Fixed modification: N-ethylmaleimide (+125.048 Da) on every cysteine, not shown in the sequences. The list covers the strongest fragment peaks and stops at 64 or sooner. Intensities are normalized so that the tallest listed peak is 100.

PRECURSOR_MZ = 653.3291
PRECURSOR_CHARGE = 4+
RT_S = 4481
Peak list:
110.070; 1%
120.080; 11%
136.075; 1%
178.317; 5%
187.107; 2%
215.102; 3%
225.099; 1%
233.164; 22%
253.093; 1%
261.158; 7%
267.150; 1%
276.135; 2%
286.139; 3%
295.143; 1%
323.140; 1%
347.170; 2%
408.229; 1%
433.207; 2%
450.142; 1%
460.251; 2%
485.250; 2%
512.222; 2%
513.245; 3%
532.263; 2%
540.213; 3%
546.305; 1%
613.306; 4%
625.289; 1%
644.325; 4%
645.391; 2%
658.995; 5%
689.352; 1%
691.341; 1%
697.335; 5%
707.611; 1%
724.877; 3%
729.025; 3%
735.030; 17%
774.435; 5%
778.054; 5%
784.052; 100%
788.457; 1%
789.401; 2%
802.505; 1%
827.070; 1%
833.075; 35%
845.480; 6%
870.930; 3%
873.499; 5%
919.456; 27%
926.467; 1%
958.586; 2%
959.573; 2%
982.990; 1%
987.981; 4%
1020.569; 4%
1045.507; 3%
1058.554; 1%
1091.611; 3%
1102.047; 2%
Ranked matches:
1. LFFLDHPYEAYRPTTLVENER: very strong, 99%
Modifications: none
Elemental formula: C121H176N30O35
Theoretical neutral mass: 2609.2914 Da
Mass error: -1.6 ppm
Bonds covered: 13 of 20
Precursor neutral mass: 2609.287 Da
Order not shown by the fragments: Y11-R12, P13-T15, V17-R21
Assignments: 1058.554 -> y9, 689.352 -> y11^2, 724.877 -> y12^2, 789.401 -> y13^2, 870.930 -> y14^2, 919.456 -> y15^2, 613.306 -> y15^3, 987.981 -> y16^2, 658.995 -> y16^3, 1045.507 -> y17^2, 697.335 -> y17^3, 1102.047 -> y18^2, 735.030 -> y18^3, 784.052 -> y19^3, 833.075 -> y20^3, 261.158 -> b2, 408.229 -> b3, 926.467 -> b15^2, 982.990 -> b16^2, 233.164 -> a2, 225.099 -> DH-CO internal, 253.093 -> DH internal, 267.150 -> FF-CO internal, 295.143 -> FF internal, 513.245 -> FLDH internal, 110.070 -> immonium H, 120.080 -> immonium F, 136.075 -> immonium Y

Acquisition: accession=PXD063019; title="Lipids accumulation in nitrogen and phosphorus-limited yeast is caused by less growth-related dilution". The study covers Yarrowia lipolytica and Rhodotorula toruloides. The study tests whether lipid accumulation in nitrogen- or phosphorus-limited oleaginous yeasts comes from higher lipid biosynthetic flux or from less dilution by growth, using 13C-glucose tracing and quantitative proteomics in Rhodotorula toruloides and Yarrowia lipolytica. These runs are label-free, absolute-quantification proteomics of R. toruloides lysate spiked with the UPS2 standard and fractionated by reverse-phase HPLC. Digestion of the proteins employed trypsin. Fragmentation technique: HCD.